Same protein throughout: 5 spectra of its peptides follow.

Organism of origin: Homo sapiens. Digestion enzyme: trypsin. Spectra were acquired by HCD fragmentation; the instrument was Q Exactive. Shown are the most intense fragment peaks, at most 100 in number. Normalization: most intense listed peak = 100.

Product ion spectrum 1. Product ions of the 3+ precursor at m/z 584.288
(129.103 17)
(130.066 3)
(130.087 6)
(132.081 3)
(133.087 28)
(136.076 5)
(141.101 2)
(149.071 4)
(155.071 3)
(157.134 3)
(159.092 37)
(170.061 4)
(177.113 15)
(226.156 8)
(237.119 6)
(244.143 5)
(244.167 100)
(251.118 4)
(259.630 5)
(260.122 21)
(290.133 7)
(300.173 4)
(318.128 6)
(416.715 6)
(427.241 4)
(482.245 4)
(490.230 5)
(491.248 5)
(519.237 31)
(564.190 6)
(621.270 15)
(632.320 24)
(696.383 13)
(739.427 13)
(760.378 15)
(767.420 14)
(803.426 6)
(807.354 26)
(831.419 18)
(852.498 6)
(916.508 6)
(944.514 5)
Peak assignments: y_2 244.167, y_4 490.230, y_5 621.270, y_6 807.354, b_4 519.237, b_4^2+ 260.122, b_5 632.320, b_6 760.378, b_7 831.419, b_8 944.514, y_1-18 129.103, y_1-17 130.087, y_2-18 226.156, b_4-18^2+ 251.118, b_6-64 696.383, b_7-64 767.420, a_7 803.426, a_8 916.508, int(WM-28) 290.133, int(IW) 300.173, int(WM) 318.128, W immonium 159.092
Call: RM(ox)NTLQAIWMMDPK
Probability correct: 0.99

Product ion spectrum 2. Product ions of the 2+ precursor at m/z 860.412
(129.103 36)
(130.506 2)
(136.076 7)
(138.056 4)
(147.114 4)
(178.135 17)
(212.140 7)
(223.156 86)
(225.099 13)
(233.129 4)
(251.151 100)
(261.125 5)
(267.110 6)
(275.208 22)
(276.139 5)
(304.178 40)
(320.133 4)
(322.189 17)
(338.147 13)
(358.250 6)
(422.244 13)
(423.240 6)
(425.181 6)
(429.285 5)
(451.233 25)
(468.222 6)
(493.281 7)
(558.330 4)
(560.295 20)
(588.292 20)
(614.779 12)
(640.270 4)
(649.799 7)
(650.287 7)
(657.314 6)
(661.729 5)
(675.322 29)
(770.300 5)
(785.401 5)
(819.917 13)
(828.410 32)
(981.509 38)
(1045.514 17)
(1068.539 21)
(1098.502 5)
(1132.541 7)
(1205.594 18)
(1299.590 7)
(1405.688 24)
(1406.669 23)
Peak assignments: y_1 147.114, y_2 275.208, y_3 422.244, y_4 493.281, y_6 785.401, y_8 1045.514, y_9 1132.541, b_2 251.151, b_3 322.189, b_4 451.233, b_5 588.292, b_6 675.322, b_8^2+ 468.222, b_9 1098.502, b_11^2+ 649.799, y_1-18 129.103, y_4-64 429.285, y_5-64 558.330, y_8-64 981.509, y_9-64 1068.539, y_10-64 1205.594, y_12-64 1405.688, b_3-18 304.178, b_6-18 657.314, a_2 223.156, a_4 423.240, a_5 560.295, int(HS) 225.099, int(PY-28) 233.129, int(PY) 261.125, int(EH) 267.110, int(M(ox)K) 276.139, int(AEH) 338.147, int(AEHS) 425.181, Y immonium 136.076
Call: HLAEHSPYYEAM(ox)KK
Probability correct: 0.99

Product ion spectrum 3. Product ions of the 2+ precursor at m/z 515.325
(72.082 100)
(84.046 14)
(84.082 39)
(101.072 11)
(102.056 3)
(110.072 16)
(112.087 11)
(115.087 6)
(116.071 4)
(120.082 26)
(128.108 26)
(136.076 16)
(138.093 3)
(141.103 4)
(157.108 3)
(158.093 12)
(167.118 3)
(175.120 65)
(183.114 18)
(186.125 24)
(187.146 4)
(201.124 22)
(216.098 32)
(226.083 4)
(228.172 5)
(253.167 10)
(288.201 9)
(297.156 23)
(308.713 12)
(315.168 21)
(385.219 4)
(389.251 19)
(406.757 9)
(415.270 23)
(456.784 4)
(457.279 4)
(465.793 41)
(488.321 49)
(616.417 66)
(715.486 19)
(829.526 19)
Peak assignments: y_1 175.120, y_2 288.201, y_3 389.251, y_4 488.321, y_5 616.417, y_5^2+ 308.713, y_6 715.486, y_7 829.526, y_7^2+ 415.270, y_8^2+ 465.793, b_2 201.124, b_3 315.168, y_1-18 157.108, y_1-17 158.093, y_7-17^2+ 406.757, y_8-18^2+ 456.784, y_8-17^2+ 457.279, b_2-18 183.114, b_3-18 297.156, int(TN) 216.098, int(VK) 228.172, V immonium 72.082, K-17 immonium 84.082, R-17 immonium 112.087
Call: VTNVKVTLR
Probability correct: 0.99

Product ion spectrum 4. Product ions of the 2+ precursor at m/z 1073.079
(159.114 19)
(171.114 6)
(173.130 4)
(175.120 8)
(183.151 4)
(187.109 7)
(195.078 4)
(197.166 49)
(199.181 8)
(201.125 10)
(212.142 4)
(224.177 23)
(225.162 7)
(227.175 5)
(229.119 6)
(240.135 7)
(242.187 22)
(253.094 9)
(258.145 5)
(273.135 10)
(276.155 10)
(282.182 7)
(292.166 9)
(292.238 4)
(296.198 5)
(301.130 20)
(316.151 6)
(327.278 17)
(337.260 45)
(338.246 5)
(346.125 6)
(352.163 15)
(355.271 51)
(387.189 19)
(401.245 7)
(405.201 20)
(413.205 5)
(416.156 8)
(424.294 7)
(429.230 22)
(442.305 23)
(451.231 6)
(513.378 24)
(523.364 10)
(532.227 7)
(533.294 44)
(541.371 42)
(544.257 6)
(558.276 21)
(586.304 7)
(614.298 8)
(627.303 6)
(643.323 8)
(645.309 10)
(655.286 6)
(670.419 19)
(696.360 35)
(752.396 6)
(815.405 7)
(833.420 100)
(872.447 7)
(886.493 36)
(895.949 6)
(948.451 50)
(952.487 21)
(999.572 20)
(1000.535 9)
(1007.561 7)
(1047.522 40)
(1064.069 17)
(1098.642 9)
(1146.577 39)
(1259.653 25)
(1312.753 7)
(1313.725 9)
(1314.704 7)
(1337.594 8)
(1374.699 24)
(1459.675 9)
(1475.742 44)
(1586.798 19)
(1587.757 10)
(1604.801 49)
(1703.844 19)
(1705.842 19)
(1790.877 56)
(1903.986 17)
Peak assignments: y_2 276.155, y_3 405.201, y_4 533.294, y_5 696.360, y_6 833.420, y_7 948.451, y_8 1047.522, y_9 1146.577, y_10 1259.653, y_11 1374.699, y_12 1475.742, y_13 1604.801, y_14 1703.844, y_15 1790.877, y_15^2+ 895.949, y_16 1903.986, y_16^2+ 952.487, b_2 242.187, b_3 355.271, b_4 442.305, b_5 541.371, b_6 670.419, b_8 886.493, b_9 999.572, b_10 1098.642, b_12 1312.753, y_2-18 258.145, y_3-18 387.189, y_6-18 815.405, y_13-18 1586.798, y_13-17 1587.757, y_17-17^2+ 1000.535, b_2-18 224.177, b_2-17 225.162, b_3-18 337.260, b_3-17 338.246, b_4-18 424.294, b_5-18 523.364, a_3 327.278, a_5 513.378, precursor-18^2+ 1064.069, int(SV-28) 159.114, int(IS-28) 173.130, int(SV) 187.109, int(LI-28) 199.181, int(IS) 201.125, int(LI) 227.175, int(VE) 229.119, int(DH) 253.094, int(HY-28) 273.135, int(YK) 292.166, int(HY) 301.130, int(SVE) 316.151, int(ETD) 346.125, int(VDH) 352.163, int(DHY) 416.156, int(HYK) 429.230, int(VVDH) 451.231, int(DHYK) 544.257
Call: KLISVETDIVVDHYKEEK
Probability correct: 0.99

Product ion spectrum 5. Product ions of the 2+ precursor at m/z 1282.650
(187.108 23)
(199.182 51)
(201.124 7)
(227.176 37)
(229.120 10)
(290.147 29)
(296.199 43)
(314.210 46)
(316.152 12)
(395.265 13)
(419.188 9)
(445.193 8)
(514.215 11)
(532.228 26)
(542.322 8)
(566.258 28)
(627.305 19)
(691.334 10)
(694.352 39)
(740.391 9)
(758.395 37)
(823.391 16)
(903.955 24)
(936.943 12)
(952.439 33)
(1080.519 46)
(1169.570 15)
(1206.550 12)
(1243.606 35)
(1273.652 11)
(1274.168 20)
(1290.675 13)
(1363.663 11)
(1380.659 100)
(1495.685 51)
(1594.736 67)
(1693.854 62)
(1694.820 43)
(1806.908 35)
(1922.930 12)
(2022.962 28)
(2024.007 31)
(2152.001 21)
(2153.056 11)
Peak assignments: y_2 290.147, y_3 419.188, y_4 566.258, y_5 694.352, y_6 823.391, y_7 952.439, y_8 1080.519, y_9 1243.606, y_10 1380.659, y_11 1495.685, y_12 1594.736, y_14 1806.908, y_14^2+ 903.955, y_16 2022.962, y_17 2152.001, y_19^2+ 1169.570, b_2 227.176, b_3 314.210, b_5 542.322, b_7 758.395, b_3-18 296.199, b_4-18 395.265, b_7-18 740.391, a_2 199.182, precursor-18^2+ 1273.652, int(SV) 187.108, int(IS) 201.124, int(VE) 229.120, int(SVE) 316.152, int(VETD) 445.193
Call: LISVETDIVVDHYKEEKFEDR
Probability correct: 0.99

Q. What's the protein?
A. Heat shock protein 75 kDa, mitochondrial (TRAP1, Q12931).

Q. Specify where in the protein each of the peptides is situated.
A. RMNTLQAIWMMDPK (291-304), HLAEHSPYYEAMKK (506-519), KLISVETDIVVDHYKEEK (546-563), LISVETDIVVDHYKEEKFEDR (547-567), VTNVKVTLR (594-602).

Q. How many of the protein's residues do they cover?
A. The sequence coverage is 59 of 704 residues, equal to 8%.